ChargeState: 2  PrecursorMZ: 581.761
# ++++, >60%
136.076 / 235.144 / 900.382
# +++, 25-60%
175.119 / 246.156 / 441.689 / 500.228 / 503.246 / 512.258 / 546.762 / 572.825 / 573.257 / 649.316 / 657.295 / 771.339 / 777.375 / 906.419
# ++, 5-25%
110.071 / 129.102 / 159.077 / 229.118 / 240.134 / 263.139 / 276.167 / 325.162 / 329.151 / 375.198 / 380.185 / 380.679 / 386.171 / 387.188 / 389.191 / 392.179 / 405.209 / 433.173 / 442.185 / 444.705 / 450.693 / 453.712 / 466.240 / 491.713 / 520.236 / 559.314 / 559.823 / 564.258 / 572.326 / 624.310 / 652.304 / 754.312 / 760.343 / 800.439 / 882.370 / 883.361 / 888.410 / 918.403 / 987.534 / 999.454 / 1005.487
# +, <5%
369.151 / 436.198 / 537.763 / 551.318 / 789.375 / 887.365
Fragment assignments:
| m/z | ion |
|---|---|
| 110.071 | immonium H |
| 136.076 | immonium Y |
| 175.119 | y(1)+ |
| 229.118 | internal-VE |
| 235.144 | a(2)+ |
| 263.139 | b(2)+ |
| 276.167 | y(2)+ |
| 329.151 | y(5)++ |
| 386.171 | y(6)++ |
| 392.179 | b(3)+ |
| 405.209 | y(3)+ |
| 441.689 | y(7)-H2O++ |
| 442.185 | y(7)-NH3++ |
| 450.693 | y(7)++ |
| 491.713 | y(8)-NH3++ |
| 500.228 | y(8)++ |
| 520.236 | y(4)+ |
| 657.295 | y(5)+ |
| 754.312 | y(6)-NH3+ |
| 771.339 | y(6)+ |
| 882.370 | y(7)-H2O+ |
| 883.361 | y(7)-NH3+ |
| 900.382 | y(7)+ |
| 999.454 | y(8)+ |
Proposed peptides:
  YVENHDETR (near certain, 99%)
Modifications: none; Theoretical neutral mass: 1161.5051 Da; Explained intensity: 51%; Bonds covered: 8 of 8; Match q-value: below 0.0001; Protein match: Alpha amylase catalytic region (Amuc_1637, B2UM13); Position in protein: 342-350; Observed mass: 1161.507 Da; Order not fixed by the main ion series: none

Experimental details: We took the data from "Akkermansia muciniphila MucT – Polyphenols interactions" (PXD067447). The sample was sourced from Akkermansia muciniphila ATCC BAA-835. The sample: strain: MucT (ATCC BAA-835); material: cells; medium: basal medium; treatment: vehicle control; time: 12 h. The proteins were cleaved with trypsin. MS/MS on Orbitrap Exploris 480, fragmentation by HCD.